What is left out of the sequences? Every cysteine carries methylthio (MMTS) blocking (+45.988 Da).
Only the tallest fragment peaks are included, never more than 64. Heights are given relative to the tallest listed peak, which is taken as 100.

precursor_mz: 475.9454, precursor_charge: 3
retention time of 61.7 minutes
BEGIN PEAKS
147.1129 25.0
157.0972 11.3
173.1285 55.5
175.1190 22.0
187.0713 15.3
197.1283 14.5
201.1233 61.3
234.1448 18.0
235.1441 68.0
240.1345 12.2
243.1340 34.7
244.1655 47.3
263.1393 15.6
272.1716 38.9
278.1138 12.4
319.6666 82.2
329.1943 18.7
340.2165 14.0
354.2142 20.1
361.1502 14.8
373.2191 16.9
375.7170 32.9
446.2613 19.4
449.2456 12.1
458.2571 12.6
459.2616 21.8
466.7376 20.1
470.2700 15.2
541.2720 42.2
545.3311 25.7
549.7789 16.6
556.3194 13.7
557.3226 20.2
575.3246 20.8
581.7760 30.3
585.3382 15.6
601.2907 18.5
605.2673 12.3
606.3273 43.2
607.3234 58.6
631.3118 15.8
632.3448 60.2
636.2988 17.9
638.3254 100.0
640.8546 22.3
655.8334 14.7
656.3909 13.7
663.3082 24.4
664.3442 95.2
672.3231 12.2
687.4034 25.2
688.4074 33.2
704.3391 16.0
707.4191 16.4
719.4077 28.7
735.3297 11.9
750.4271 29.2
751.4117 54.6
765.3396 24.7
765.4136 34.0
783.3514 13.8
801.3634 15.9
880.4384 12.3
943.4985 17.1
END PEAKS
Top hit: KQIISHLFSQPK - secure, 99%
Modifications: none; Molecular formula: C66H108N18O17; Error: +0.3 ppm; Explained intensity: 16%; From protein: Nuclear pore complex protein Nup160 (Nup160, Q9Z0W3); Location: 799-810; Organism: Mus musculus; Precursor neutral mass: 1424.814 Da; Order not shown by the fragments: K1-Q2, S5-H6, S9-Q10
Peak assignments:
y(1) 147.1129
y(2) 244.1655
y(4) 459.2616
y(5) 606.3273
y(6) 719.4077
y(8) 943.4985
y(10)(2+) 585.3382
b(6) 707.4191
b(6)(2+) 354.2142
y(11)-17(2+) 640.8546
b(2)-17 240.1345
parent-17(3+) 470.2700

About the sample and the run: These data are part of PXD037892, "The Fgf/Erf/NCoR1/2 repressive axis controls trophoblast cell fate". The sample originates from Mus musculus. Sample conditions: strain: TSGFP trophoblast stem cell line; material: trophoblast stem cells; genotype: Tbl1x-3xFlag overexpression; treatment: PD0325901; dose: 3 µM; extract: anti-FLAG co-immunoprecipitation of nuclear extract, on-bead digest; method: Orbitrap Fusion Lumos. Cleaved with trypsin. Ions fragmented via HCD.